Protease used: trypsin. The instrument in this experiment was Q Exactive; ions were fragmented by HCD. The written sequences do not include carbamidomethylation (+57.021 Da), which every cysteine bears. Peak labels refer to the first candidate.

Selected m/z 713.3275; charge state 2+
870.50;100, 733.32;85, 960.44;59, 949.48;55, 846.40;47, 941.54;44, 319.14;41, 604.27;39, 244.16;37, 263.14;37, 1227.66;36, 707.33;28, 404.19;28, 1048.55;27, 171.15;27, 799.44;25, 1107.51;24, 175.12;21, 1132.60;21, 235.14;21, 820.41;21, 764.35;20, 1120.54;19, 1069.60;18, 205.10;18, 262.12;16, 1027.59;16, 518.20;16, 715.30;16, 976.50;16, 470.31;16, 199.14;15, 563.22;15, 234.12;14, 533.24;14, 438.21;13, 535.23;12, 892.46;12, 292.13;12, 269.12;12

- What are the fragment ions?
  205.10 [b2] | 244.16 [y2] | 319.14 [b3] | 404.19 [y3] | 533.24 [y4] | 563.22 [b5-NH3] | 604.27 [y5] | 715.30 [y6-H2O] | 733.32 [y6] | 846.40 [y7] | 960.44 [y8] | 1107.51 [y9]

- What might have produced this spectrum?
  FGNFNIEAECPK
Confidence in the match: secure
Likely also present: VVGTQAPVELGSLR, 2+, precursor 713.41. Ions: 175.12 [y1] | 199.14 [b2] | 870.50 [y8] | 941.54 [y9] | 1069.60 [y10] | 1227.66 [y12]